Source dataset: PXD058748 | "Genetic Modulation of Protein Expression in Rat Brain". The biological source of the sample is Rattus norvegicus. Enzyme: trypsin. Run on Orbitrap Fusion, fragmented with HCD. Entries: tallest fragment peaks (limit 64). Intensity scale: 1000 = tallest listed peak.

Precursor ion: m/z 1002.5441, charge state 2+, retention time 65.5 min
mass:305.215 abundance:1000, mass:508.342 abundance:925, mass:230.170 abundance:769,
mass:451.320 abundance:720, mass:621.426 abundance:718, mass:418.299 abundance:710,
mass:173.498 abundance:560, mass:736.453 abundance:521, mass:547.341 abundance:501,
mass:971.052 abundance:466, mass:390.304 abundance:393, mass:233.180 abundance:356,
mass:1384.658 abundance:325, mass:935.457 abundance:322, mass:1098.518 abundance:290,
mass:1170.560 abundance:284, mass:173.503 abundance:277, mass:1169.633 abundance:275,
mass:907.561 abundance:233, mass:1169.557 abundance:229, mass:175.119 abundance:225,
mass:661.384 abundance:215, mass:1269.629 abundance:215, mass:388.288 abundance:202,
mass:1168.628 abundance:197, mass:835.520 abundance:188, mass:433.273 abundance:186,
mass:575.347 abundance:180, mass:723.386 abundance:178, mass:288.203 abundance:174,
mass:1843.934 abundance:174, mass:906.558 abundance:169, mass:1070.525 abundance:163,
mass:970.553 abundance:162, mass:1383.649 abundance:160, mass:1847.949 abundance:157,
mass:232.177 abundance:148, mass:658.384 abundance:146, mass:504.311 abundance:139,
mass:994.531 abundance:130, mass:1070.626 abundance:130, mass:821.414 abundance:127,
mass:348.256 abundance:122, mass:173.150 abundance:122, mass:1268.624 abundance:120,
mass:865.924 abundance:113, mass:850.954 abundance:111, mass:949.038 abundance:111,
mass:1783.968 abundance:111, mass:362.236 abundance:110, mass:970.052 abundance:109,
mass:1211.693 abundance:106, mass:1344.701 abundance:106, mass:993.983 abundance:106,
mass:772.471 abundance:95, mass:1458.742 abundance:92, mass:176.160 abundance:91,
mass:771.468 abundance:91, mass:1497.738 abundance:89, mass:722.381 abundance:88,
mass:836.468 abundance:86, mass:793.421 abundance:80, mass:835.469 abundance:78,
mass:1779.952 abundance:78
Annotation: 451.320 is y1 | 508.342 is y2 | 621.426 is y3 | 736.453 is y4 | 835.520 is y5 | 906.558 is y6 | 418.299 is b1 | 547.341 is b2 | 661.384 is b3 | 821.414 is b4 | 935.457 is b5 | 1098.518 is b6 | 1169.557 is b7 | 1268.624 is b8 | 1383.649 is b9 | 390.304 is a1 | 793.421 is a4 | 1070.525 is a6 | 305.215 is intact tag | 1170.560 is b7 13C
Best hit: [TMTpro]-LENC[Carbamidomethyl]NYAVDLGK[TMTpro]
Probability: 90%
Other candidates: -
Elemental formula: C75[13C]14H144N18[15N]4O27S
Theoretical neutral mass: 2003.0643 Da
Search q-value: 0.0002
Order not fixed by the main ion series: none
Further peaks fit a co-eluting peptide: [TMTpro]-GAAAM[Oxidation]IPGPQTVATEIR, 2+, precursor 1002.05. Ions: 175.119 is y1 | 288.203 is y2 | 433.273 is b2 | 504.311 is b3 | 575.347 is b4 | 722.381 is b5 | 835.469 is b6 | 1168.628 is y11